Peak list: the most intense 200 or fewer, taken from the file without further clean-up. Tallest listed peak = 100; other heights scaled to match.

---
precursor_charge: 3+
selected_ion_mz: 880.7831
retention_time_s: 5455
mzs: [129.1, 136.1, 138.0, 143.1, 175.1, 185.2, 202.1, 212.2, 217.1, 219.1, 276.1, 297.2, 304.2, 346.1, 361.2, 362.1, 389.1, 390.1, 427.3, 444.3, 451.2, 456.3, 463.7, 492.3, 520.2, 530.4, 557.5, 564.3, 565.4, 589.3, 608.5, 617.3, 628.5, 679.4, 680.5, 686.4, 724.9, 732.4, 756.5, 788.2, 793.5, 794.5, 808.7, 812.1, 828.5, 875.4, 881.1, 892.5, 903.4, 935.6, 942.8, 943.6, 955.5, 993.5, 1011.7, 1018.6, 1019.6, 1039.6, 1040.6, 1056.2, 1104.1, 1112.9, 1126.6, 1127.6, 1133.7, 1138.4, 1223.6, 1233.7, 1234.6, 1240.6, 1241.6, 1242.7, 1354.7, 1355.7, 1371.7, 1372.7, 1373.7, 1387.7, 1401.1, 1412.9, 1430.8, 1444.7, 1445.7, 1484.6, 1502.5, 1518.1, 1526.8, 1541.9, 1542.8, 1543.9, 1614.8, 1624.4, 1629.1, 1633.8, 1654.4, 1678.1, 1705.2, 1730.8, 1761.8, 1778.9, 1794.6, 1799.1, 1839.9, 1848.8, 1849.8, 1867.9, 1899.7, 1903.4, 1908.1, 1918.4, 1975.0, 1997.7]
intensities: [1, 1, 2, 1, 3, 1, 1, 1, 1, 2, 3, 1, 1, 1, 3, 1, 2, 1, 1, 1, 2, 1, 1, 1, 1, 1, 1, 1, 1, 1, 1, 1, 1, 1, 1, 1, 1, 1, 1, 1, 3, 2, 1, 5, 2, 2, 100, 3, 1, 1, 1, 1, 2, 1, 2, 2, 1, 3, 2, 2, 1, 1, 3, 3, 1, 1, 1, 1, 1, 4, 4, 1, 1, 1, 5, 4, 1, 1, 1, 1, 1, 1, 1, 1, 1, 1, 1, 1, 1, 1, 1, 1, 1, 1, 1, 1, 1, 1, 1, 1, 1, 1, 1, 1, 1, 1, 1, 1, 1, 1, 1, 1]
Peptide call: SEMLRDIIREYTDVYPEIIER (confident, 99%)
Modifications: none; Theoretical neutral mass: 2639.3265 Da; Precursor mass error: +0.4 ppm; Bond coverage: 12 of 20; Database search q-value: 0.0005; Organism: Mus musculus; Precursor neutral mass: 2639.327 Da; Order taken from the database: S1-E2, M3-R5, I7-R9, E10-Y11, V14-Y15, P16-E17
What each peak is: 812.1 b13^2; 175.1 y1; 955.5 y15^2; 1018.6 y8; 828.5 b7-17; 1056.2 b17^2; 808.7 y19^3; 1019.6 y8 M+1; 1234.6 y10; 756.5 y6; 1233.7 b20^2; 136.1 imm(Y); 217.1 b2; 304.2 y2; 732.4 b6; 942.8 b15^2; 1112.9 b18^2; 617.3 b5; 1133.7 y9; 589.3 a5; 530.4 y4; 1526.8 y12

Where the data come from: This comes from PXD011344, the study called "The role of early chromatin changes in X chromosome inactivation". The sample comes from Mus musculus. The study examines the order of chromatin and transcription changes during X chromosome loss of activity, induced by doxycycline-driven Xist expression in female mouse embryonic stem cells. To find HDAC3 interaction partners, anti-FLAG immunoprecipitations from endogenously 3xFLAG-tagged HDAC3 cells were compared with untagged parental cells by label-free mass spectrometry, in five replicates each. Digestion of the proteins employed trypsin. Spectra were acquired by HCD fragmentation; the instrument was Orbitrap Fusion. Low-resolution MS/MS; allow 0.5 m/z on fragment masses.